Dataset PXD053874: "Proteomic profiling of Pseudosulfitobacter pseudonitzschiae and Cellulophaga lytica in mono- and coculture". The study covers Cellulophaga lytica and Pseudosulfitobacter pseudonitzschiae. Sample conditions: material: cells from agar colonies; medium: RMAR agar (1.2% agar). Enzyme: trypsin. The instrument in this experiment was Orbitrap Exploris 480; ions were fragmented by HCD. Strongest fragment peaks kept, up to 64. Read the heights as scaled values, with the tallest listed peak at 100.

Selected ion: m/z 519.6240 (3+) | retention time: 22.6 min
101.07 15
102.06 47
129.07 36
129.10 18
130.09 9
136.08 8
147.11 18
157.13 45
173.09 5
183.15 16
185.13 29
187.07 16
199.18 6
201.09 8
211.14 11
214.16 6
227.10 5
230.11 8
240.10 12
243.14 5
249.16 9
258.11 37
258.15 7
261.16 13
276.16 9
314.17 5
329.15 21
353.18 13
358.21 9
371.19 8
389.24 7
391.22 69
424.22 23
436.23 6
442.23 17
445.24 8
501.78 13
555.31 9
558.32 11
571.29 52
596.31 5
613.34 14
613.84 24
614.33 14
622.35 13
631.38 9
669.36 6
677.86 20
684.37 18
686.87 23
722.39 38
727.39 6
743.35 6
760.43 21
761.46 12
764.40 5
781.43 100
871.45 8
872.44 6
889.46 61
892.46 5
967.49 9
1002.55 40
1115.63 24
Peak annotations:
- immonium Q, 101.07
- immonium E, 102.06
- y_1-18, 129.10
- y_1-17, 130.09
- y_1, 147.11
- a_2, 157.13
- AE-28 internal, 173.09
- b_2, 185.13
- AE internal, 201.09
- y_2-18, 258.15
- y_2, 276.16
- b_3, 314.17
- AEQ internal, 329.15
- EQL-18 internal, 353.18
- EQL internal, 371.19
- y_3, 389.24
- b_4-18, 424.22
- y_7-18^2, 436.23
- b_4, 442.23
- y_7^2, 445.24
- y_8^2, 501.78
- b_5, 555.31
- y_9^2, 558.32
- y_10-18^2, 613.34
- y_10-17^2, 613.84
- y_10^2, 622.35
- y_5, 631.38
- y_11-18^2, 677.86
- y_11^2, 686.87
- y_12^2, 722.39
- y_7-18, 871.45
- y_7-17, 872.44
- y_7, 889.46
- y_8, 1002.55
- y_9, 1115.63
Proposed sequence: LAEQLIEENKIEK
Reliability: very high, 99%
Formula: C68H117N17O24
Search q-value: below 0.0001
From protein: DUF2723 domain-containing protein (Celly_1849, F0RCH5)
Position in protein: 953-965
Order not shown by the fragments: N9-K10
Likely co-fragmented peptide: AGEPIFYNK, 2+, precursor 519.77. Ions: b_2 129.07, b_3 258.11, y_2 261.16, y_4 571.29, y_5 684.37, y_6 781.43, y_8 967.49